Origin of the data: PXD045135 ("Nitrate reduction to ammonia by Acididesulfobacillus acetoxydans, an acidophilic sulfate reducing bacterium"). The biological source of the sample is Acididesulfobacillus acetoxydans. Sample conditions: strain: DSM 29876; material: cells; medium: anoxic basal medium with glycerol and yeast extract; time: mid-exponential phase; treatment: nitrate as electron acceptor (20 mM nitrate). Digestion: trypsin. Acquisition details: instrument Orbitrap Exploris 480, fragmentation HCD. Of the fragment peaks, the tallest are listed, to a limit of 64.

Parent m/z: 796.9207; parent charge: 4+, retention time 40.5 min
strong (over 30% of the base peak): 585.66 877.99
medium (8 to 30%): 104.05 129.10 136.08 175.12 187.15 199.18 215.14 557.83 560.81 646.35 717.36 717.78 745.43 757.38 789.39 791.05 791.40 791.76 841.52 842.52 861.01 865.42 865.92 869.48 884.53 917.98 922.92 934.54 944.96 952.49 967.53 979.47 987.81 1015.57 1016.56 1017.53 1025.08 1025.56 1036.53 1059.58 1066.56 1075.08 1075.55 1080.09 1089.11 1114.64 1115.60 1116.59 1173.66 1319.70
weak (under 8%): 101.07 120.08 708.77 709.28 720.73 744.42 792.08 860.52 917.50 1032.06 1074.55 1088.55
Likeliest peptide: LIVKDFPAMVIIDSEGNNLYETGKAQYR (fairly high)
Mods: none; Theoretical neutral mass: 3183.6274 Da; Precursor error: +8.2 ppm; Explained intensity: 25%; Bond coverage: 10 of 27; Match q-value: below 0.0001; Taxon: Acididesulfobacillus acetoxydans
Annotated peaks:
mz,ion
101.07,Q immonium
104.05,M immonium
120.08,F immonium
136.08,Y immonium
175.12,y1
199.18,a2
557.83,b10²⁺
757.38,y13²⁺
791.40,y21³⁺
865.42,y15²⁺
865.92,y15²⁺ 13C
884.53,b8
922.92,y16²⁺
952.49,y8
979.47,y17²⁺
1015.57,b9
1114.64,b10